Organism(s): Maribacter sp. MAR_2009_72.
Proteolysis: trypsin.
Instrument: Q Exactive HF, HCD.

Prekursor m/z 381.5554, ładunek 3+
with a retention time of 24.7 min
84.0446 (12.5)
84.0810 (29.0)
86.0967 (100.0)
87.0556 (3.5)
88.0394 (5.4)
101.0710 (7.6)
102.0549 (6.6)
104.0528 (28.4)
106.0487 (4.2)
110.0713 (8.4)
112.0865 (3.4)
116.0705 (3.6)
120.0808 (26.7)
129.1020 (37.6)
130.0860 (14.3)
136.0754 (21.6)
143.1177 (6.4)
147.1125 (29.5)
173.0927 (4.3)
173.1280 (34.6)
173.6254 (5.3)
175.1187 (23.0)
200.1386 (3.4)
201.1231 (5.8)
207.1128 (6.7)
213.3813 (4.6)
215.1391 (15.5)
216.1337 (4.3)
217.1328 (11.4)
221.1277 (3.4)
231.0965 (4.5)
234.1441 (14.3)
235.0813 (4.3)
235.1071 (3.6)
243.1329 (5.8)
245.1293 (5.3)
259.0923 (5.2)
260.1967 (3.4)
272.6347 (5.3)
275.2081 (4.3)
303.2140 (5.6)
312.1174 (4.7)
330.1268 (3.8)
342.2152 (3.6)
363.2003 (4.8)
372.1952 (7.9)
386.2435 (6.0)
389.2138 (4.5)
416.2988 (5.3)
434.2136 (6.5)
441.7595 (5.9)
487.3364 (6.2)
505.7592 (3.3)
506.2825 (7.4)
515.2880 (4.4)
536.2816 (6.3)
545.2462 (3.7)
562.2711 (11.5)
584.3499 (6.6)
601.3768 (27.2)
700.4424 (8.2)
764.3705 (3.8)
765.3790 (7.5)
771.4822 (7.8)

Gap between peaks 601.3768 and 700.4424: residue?
The peaks are 99.0656 apart, matching valine (V) with residue mass 99.0684.

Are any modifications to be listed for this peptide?
Nope.

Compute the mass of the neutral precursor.
Neutral mass: 1141.644 Da; formula: (m/z − 1.00728) × 3.

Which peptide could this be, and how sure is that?
IEEAVNAIKR, confident

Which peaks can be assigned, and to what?
175.1187 -> y1 +R | 303.2140 -> y2 +K | 416.2988 -> y3 +I | 487.3364 -> y4 +A | 601.3768 -> y5 +N | 700.4424 -> y6 +V | 771.4822 -> y7 +A | 386.2435 -> y7++ | 515.2880 -> y9++ +EE | 243.1329 -> b2 +IE | 200.1386 -> y3-NH3++ | 584.3499 -> y5-NH3 | 342.2152 -> y6-NH3++ | 441.7595 -> y8-H2O++ | 506.2825 -> y9-H2O++ | 215.1391 -> a2 | 312.1174 -> int. EEA-H2O | 330.1268 -> int. EEA | 84.0446 -> immonium E-H2O | 84.0810 -> immonium K-NH3 | 86.0967 -> immonium L/I | 87.0556 -> immonium N | 102.0549 -> immonium E | 112.0865 -> immonium R-NH3

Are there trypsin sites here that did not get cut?
The count is 1, after K9.

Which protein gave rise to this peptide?
AraC-type DNA-binding protein (SAMN05192540_0576, A0A1H4JTV1, Maribacter dokdonensis), residues 223 to 232.

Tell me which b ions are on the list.
b2.